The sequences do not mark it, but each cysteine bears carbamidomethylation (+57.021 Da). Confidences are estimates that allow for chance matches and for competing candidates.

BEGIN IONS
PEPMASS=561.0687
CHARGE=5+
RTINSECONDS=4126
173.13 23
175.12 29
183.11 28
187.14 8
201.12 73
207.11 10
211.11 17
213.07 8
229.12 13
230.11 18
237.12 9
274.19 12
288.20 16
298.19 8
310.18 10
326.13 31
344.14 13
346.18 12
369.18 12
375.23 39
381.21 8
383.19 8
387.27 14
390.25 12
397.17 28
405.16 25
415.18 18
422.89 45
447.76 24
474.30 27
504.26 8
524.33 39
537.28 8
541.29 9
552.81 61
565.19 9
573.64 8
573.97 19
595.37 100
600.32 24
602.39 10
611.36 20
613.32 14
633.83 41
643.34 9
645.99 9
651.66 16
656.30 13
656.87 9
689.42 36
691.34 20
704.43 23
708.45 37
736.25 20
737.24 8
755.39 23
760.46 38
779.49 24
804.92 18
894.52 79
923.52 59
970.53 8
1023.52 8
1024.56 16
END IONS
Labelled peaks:
422.89,y11 3+
633.83,y11 2+
375.23,y3
175.12,y1
474.30,y4
405.16,b3
755.39,y13 2+
611.36,y5
736.25,b6
691.34,y12 2+
804.92,y14 2+
651.66,y17 3+
288.20,y2
613.32,y16 3+
565.19,b4
1023.52,y9
Peptide call: CPFCGNIDTQVKDSRPAEDHVSIR
Match probability: 99%
Competing matches: -
Mods: only the fixed ones | Elemental formula: C116H185N37O40S2 | Share of listed intensity explained: 26% | Bonds covered: 15 of 23 | Observed mass: 2800.307 Da
Likely also present: KKADAEECLTQEHPLLAYK (4+), giving y2 310.18, y3 381.21, b6 643.34, y6 704.43, y8 970.53

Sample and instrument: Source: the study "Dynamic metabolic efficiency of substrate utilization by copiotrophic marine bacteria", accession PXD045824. Organisms in this study: Alteromonas macleodii and Ruegeria pomeroyi DSS-3. Recorded for this sample: strain: DSS-3; material: cells; medium: glucose + acetate. The peptides result from digestion with trypsin. Mass spectrometer used: Orbitrap Fusion.